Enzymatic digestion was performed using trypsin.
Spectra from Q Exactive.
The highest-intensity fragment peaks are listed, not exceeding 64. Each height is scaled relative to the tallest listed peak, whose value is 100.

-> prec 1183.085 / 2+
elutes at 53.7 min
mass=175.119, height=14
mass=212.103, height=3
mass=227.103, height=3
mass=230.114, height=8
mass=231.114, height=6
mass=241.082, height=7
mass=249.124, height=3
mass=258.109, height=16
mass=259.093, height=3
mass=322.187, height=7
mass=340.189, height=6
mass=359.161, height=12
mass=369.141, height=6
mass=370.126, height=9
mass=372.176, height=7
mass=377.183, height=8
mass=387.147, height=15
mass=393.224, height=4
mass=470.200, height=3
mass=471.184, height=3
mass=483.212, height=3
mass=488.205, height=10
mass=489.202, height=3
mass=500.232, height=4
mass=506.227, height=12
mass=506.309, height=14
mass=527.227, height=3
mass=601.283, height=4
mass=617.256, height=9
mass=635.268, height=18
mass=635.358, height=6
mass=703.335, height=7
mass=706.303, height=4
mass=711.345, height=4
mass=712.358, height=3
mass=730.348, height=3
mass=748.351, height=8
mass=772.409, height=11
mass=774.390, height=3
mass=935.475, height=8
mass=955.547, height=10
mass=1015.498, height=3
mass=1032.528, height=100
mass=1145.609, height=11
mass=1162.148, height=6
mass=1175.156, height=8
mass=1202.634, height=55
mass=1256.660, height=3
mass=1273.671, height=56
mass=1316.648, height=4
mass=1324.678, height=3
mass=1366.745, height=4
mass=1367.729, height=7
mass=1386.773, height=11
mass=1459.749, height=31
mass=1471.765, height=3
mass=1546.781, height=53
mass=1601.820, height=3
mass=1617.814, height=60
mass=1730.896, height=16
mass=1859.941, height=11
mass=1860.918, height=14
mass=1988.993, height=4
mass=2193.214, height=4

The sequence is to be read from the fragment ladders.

Charge 2+ and m/z 1183.085 put the neutral mass of the precursor at 2364.155 Da.

Take water plus a proton (19.018) as the start and read the y series from the C-terminus:
y1 175.119: +156.101 = R
y2 322.187: +147.068 = F
y3 393.224: +71.037 = A
y4 506.309: +113.085 = L/I
y5 635.358: +129.049 = E
y6 772.409: +137.051 = H
y7 935.475: +163.066 = Y
y8 1032.528: +97.053 = P
y9 1145.609: +113.081 = L/I
y10 1202.634: +57.025 = G
y11 1273.671: +71.037 = A
y12 1459.749: +186.078 = W
y13 1546.781: +87.032 = S
y14 1617.814: +71.033 = A
y15 1730.896: +113.082 = L/I
y16 1859.941: +129.045 = E
y17 1988.993: +129.052 = E
Last y -> MH+ (whole peptide): 376.17 = a stretch that the mass alone does not identify

b fragments, read from the N-terminus, starting with one proton (1.007):
b2 249.124: +248.117 = a gap consistent with F + T
b3 377.183: +128.059 = Q
b4 506.227: +129.044 = E
b5 635.268: +129.041 = E
b6 748.351: +113.083 = L/I

These steps get as far as {248.117}QEELASWAGLPYHELAFR, leaving the gaps open. L stands for leucine or isoleucine, which have the same mass.

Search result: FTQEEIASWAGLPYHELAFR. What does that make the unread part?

248.117 = FT (calculated 248.116)
Total: 2364.154 Da calculated, 2364.155 Da from the precursor.

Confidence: 99%
Assignments: 175.119: y1 | 212.103: internal TQ-H2O | 230.114: internal TQ | 231.114: b2-H2O | 241.082: internal EE-H2O | 249.124: b2 | 258.109: internal QE | 259.093: internal EE | 322.187: y2 | 372.176: internal EEI | 377.183: b3 | 393.224: y3 | 489.202: b4-NH3 | 500.232: internal QEEI | 506.227: b4 | 506.309: y4 | 527.227: internal PYHE | 617.256: b5-H2O | 635.268: b5 | 635.358: y5 | 711.345: internal PYHELA | 730.348: b6-H2O | 748.351: b6 | 772.409: y6 | 935.475: y7 | 1015.498: y8-NH3 | 1032.528: y8 | 1145.609: y9 | 1202.634: y10 | 1273.671: y11 | 1459.749: y12 | 1546.781: y13 | 1617.814: y14 | 1730.896: y15 | 1859.941: y16 | 1988.993: y17